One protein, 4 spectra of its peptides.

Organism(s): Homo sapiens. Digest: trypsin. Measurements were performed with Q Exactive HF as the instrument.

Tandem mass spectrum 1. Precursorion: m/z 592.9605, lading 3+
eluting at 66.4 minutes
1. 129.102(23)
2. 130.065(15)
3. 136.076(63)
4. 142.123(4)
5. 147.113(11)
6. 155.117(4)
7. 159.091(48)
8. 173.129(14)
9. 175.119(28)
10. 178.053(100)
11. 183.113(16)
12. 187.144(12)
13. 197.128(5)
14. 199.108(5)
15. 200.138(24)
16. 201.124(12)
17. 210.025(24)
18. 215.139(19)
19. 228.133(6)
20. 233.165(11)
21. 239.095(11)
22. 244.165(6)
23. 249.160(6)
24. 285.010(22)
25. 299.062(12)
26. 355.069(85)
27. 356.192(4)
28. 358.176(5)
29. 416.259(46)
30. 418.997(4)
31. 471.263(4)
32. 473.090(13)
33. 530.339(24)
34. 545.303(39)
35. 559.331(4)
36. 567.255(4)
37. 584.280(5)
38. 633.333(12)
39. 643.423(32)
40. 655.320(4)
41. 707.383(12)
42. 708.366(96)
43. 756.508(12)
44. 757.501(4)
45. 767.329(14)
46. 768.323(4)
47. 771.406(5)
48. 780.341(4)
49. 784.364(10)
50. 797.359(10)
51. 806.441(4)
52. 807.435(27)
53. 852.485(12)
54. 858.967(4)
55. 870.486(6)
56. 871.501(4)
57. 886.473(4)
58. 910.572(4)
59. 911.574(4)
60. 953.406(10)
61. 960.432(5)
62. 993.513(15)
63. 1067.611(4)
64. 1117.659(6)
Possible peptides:
- NLQNNAEWVYQ(deam)GAIR	99%
Explained peaks:
- 136.076: imm(Y)
- 159.091: imm(W)
- 175.119: y1+
- 200.138: a2+
- 228.133: b2+
- 356.192: b3+
- 416.259: y4+
- 545.303: y5+
- 567.255: b5-NH3+
- 584.280: b5+
- 655.320: b6+
- 708.366: y6+
- 767.329: b7-NH3+
- 784.364: b7+
- 807.435: y7+
- 953.406: b8-NH3+
- 993.513: y8+

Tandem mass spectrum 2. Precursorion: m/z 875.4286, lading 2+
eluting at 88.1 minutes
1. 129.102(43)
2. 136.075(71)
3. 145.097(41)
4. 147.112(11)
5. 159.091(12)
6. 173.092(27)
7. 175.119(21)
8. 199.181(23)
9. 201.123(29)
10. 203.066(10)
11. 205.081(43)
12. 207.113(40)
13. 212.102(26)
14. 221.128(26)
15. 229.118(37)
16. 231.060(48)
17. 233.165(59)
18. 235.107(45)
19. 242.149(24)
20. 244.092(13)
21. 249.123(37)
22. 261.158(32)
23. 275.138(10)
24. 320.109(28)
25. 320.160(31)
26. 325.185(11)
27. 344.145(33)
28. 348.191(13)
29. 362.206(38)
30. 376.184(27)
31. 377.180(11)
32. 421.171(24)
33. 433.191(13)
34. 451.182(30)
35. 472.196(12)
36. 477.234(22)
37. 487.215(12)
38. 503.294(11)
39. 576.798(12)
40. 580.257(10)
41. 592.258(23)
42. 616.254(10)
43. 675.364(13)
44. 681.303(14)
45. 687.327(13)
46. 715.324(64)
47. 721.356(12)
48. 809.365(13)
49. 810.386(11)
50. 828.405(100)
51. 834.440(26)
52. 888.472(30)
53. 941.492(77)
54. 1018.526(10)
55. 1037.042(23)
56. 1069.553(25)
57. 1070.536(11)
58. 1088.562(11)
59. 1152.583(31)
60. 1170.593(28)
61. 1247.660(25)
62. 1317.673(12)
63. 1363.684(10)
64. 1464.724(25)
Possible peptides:
- DKDQEVLLQTFLDDA	99%
Explained peaks:
- 205.081: y2+
- 320.109: y3+
- 344.145: LDD internal
- 362.206: TFL internal
- 376.184: FLD internal
- 377.180: QTF internal
- 433.191: y4+
- 477.234: TFLD internal
- 487.215: b4+
- 576.798: b10-H2O++
- 580.257: y5+
- 616.254: b5+
- 681.303: y6+
- 687.327: a6+
- 715.324: b6+
- 809.365: y7+
- 810.386: b7-H2O+
- 828.405: b7+
- 941.492: b8+
- 1069.553: b9+
- 1152.583: b10-H2O+
- 1170.593: b10+
- 1317.673: b11+

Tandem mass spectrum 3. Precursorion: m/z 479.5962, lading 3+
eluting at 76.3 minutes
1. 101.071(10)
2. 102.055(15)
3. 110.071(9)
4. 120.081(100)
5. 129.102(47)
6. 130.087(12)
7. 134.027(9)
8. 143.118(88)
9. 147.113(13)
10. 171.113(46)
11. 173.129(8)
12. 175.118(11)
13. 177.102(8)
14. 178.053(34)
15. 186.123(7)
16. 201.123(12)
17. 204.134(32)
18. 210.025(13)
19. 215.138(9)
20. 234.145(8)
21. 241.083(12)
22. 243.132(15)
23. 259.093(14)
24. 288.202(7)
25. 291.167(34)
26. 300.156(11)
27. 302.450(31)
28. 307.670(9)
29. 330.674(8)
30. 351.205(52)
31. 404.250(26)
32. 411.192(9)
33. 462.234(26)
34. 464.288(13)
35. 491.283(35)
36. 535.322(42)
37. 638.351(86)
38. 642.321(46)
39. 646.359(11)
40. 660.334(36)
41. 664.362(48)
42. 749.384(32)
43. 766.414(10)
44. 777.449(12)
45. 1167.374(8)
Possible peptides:
- KGFEPTLEALFGK	99%
Explained peaks:
- 102.055: imm(E)
- 120.081: imm(F)
- 129.102: y1-H2O+
- 130.087: y1-NH3+
- 147.113: y1+
- 186.123: b2+
- 204.134: y2+
- 215.138: TL internal
- 243.132: LE internal
- 330.674: b6++
- 351.205: y3+
- 462.234: b4+
- 464.288: y4+
- 535.322: y5+
- 642.321: b6-H2O+
- 646.359: y6-H2O+
- 660.334: b6+
- 664.362: y6+
- 777.449: y7+

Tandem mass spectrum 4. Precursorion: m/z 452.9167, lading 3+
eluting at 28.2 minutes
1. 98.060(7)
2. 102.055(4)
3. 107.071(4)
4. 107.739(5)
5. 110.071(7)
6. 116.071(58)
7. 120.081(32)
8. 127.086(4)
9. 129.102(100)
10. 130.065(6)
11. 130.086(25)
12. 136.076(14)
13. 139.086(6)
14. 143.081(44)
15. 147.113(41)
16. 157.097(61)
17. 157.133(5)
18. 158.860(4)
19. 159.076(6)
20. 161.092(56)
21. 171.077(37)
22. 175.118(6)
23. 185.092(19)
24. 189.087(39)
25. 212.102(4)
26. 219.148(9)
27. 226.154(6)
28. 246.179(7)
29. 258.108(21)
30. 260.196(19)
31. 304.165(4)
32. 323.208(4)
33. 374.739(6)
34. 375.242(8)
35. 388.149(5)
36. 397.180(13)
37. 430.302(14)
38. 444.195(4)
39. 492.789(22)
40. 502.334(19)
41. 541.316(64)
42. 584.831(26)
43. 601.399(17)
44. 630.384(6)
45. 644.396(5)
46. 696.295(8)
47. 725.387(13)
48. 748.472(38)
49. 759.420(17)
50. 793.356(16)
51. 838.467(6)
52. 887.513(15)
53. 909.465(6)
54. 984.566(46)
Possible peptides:
- STSPPKQ(deam)AEAVLK	99%
Explained peaks:
- 102.055: imm(E)
- 129.102: y1-H2O+
- 130.086: y1-NH3+
- 147.113: y1+
- 157.097: SP-CO internal
- 161.092: a2+
- 171.077: b2-H2O+
- 185.092: SP internal
- 189.087: b2+
- 226.154: PK internal
- 258.108: b3-H2O+
- 260.196: y2+
- 323.208: PPK internal
- 430.302: y4+
- 492.789: y9++
- 541.316: y10++
- 584.831: y11++
- 630.384: y6+
- 759.420: y7+
- 887.513: y8+
- 984.566: y9+

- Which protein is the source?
  Apolipoprotein B-100 (APOB, P04114).